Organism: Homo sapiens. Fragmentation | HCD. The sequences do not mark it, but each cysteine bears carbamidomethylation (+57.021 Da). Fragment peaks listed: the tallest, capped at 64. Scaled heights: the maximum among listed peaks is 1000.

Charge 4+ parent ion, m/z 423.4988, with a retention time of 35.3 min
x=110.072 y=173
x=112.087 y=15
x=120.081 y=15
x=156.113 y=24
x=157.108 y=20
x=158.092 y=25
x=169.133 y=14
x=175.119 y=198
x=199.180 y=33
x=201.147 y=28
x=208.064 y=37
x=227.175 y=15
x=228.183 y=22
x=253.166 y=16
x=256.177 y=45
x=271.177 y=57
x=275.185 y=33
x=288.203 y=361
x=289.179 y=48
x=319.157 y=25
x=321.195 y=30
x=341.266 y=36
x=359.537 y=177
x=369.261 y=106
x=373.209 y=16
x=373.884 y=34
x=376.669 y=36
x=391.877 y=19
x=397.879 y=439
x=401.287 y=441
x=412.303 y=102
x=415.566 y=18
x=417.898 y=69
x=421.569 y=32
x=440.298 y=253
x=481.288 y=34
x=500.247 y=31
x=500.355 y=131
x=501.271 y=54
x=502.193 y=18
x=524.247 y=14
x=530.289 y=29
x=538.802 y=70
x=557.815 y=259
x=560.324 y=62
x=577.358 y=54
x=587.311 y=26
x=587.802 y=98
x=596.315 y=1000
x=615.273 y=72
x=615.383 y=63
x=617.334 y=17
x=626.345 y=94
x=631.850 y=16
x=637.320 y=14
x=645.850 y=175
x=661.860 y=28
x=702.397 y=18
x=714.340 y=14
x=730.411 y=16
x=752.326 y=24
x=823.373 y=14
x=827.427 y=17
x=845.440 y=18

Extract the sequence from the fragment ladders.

The precursor ion (m/z 423.4988, charge 4+) has a neutral mass of 1689.966 Da.

Starting from water plus a proton (19.018), the y series reads from the C-terminus:
y1 175.119: +156.101 = R
y2 288.203: +113.084 = L/I
y3 401.287: +113.084 = L/I
y4 500.355: +99.068 = V
y5 615.383: +115.028 = D
y6 730.411: +115.028 = D
y7 845.440: +115.029 = D
Beyond the last y ion, up to the whole peptide (MH+): 845.53 = a gap (residues unknown)

b ladder, read from the N-terminal end, beginning with a proton (1.007):
b2 256.177: +255.170 = a gap consistent with R + V
b3 369.261: +113.084 = L/I
b4 440.298: +71.037 = A
b5 577.358: +137.060 = H

Between the cleavages of b 577.358 and y 845.440, by the precursor mass: 269.18 = a gap consistent with L/I + R

These steps get as far as <255.170>LAH<269.18>DDDVLLR, leaving the gaps open. Mass does not tell L from I, so L stands for either.

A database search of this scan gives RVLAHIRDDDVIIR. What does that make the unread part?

255.170 = RV (calculated 255.170)
269.18 = IR (calculated 269.185)
The peptide's calculated mass is 1689.964 Da.

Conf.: 0.99
Annotation: imm(H) at 110.072, imm(R-NH3) at 112.087, b2-NH3++ at 120.081, y1-H2O at 157.108, y1-NH3 at 158.092, y1 at 175.119, internal II-CO at 199.180, y3++ at 201.147, internal II at 227.175, a2 at 228.183, b2 at 256.177, y2-NH3 at 271.177, y2 at 288.203, b5++ at 289.179, b8+++ at 321.195, a3 at 341.266, b9+++ at 359.537, b3 at 369.261, b10+++ at 397.879, y3 at 401.287, a4 at 412.303, y10+++ at 417.898, b4 at 440.298, b8++ at 481.288, internal IRDD at 500.247, y4 at 500.355, y8++ at 501.271, internal RDDD at 502.193, b9-NH3++ at 530.289, b9++ at 538.802, y9++ at 557.815, b5 at 577.358, b10-H2O++ at 587.311, b10-NH3++ at 587.802, b10++ at 596.315, y5 at 615.383, y10-H2O++ at 617.334, y10++ at 626.345, b11++ at 645.850, y11++ at 661.860, b12++ at 702.397, y6 at 730.411, y7-H2O at 827.427, y7 at 845.440